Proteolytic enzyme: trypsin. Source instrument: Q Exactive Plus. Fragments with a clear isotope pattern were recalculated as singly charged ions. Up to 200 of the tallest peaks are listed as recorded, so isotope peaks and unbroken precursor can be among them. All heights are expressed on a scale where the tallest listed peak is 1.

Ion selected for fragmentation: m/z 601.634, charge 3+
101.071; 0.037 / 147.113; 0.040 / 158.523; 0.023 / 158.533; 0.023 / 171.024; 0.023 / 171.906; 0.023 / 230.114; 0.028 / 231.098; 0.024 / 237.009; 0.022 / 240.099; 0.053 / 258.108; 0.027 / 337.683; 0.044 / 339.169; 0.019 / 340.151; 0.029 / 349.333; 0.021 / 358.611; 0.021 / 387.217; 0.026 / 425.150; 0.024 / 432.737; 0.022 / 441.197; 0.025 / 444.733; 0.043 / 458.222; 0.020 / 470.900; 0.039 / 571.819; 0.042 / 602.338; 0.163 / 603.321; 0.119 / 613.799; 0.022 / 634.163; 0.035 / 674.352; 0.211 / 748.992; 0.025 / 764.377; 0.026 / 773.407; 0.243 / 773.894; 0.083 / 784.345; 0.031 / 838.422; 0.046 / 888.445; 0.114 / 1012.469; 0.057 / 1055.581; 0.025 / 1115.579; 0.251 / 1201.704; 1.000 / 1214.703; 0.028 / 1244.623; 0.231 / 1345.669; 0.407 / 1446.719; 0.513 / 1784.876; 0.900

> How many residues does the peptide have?
Number of residues: 17.

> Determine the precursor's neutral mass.
1801.880 Da, the result of (m/z minus 1.00728) times 3.

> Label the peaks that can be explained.
y1 +K at 147.113 | y5 at 603.321 | y6 +A at 674.352 | y6^2+ at 337.683 | y7^2+ +V at 387.217 | y8 +D at 888.445 | y8^2+ at 444.733 | y11 +GGL at 1115.579 | y12 +E at 1244.623 | y13 +T at 1345.669 | y14 +T at 1446.719 | b2 +QE at 258.108 | b4 +VT at 458.222 | b2-H2O at 240.099 | b3-H2O at 339.169 | b3-NH3 at 340.151 | b4-NH3 at 441.197 | b8-H2O at 784.345 | a1 at 101.071 | a2 at 230.114 | internal-TE at 231.098

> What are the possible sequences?
1. QEVTTEGGLDVAGQRDK [99%]

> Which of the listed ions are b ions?
b2 and b4.

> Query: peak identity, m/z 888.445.
At m/z 888.445 the ion is y8, which denotes the last 8 residues (DVAGQRDK), charge 1+.

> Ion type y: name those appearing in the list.
y1, y5, y6, y7, y8, y11, y12, y13 and y14.

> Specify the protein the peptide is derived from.
Pyridoxine 5'-phosphate synthase (pdxJ, P0A795), residues 99 to 115.